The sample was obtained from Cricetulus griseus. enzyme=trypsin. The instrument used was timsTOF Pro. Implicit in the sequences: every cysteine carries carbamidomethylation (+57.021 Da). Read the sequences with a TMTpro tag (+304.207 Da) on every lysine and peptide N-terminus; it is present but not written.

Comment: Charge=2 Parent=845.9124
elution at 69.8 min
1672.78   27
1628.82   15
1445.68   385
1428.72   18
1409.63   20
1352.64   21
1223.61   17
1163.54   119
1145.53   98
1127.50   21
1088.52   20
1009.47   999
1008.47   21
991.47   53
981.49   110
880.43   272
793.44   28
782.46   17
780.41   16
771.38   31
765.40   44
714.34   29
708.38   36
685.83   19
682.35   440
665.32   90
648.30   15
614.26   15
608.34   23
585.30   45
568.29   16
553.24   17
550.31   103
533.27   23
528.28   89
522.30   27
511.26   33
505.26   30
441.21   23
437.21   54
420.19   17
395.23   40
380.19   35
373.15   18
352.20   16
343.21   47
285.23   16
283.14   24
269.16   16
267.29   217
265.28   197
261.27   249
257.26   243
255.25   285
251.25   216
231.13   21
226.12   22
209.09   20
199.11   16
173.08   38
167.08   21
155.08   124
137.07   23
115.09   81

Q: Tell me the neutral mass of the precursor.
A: First m/z − 1.00728, then × 2: 1689.810 Da.

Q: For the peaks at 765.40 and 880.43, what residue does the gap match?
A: Between the peaks lies a gap of 115.03, matching aspartate (D), for which the residue mass is 115.03.

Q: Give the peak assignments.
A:
528.28 → y5
585.30 → y6 +G
682.35 → y7 +P
550.31 → b3 +SGT
708.38 → b5 +GT
765.40 → b6 +G
880.43 → b7 +D
1009.47 → b8 +E
1163.54 → b10 +PG
1445.68 → b13 +PQG
511.26 → y5-NH3
665.32 → y7-NH3
991.47 → b8-H2O
1088.52 → b9-H2O
1145.53 → b10-H2O
380.19 → int(PGPQ)
437.21 → int(PGPQG)

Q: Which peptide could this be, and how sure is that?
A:
1) SGTGTGDEPGPQGLN [very strong]

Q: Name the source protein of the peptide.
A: Protein phosphatase 1G (Ppm1g, A0A8C2ME51), residues 173 to 187 (shared; other genes: 1).

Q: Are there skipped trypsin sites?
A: Missed sites: 0.

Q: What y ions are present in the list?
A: y5, y6 and y7.